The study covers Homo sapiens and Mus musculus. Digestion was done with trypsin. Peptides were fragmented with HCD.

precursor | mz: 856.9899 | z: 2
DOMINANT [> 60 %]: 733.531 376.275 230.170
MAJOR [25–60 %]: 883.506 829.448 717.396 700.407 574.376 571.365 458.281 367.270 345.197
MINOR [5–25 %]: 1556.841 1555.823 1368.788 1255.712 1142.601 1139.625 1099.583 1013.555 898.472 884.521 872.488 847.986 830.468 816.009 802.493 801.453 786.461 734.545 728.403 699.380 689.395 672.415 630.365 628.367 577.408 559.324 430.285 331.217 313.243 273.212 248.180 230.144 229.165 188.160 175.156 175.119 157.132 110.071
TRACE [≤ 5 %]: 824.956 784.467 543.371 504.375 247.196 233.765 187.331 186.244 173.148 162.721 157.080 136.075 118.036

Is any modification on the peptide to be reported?
Yes, record a TMT 6/10/11-plex tag on the N-terminus, trioxidation on C6, a TMT 6/10/11-plex tag on K7 and a TMT 6/10/11-plex tag on K8.

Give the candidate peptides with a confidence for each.
[+229.1629]-DLLEEC[+47.9847]K[+229.1629]K[+229.1629]
Chance of being right: 0.90

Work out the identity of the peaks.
{"intact tag": 230.170, "b1+": 345.197, "y1+": 376.275, "a2+": 430.285, "b2+": 458.281, "a3+": 543.371, "b3+": 571.365, "a4+": 672.415, "b4+": 700.407, "y2+": 733.531, "a5+": 801.453, "b5+": 829.448, "prec-H2O++": 847.986, "y3+": 884.521, "y5+": 1142.601, "y7+": 1368.788}

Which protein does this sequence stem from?
Ubiquitin carboxyl-terminal hydrolase 7 (USP7, Q93009, Homo sapiens), residues 920 to 927 (shared; other genes: 1).

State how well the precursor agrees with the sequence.
Referenced to the computed m/z of 856.9890, the error is +1.0 ppm.

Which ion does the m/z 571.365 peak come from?
m/z 571.365 is labelled b3+, which refers to the first 3 residues (DLL), charge 1+.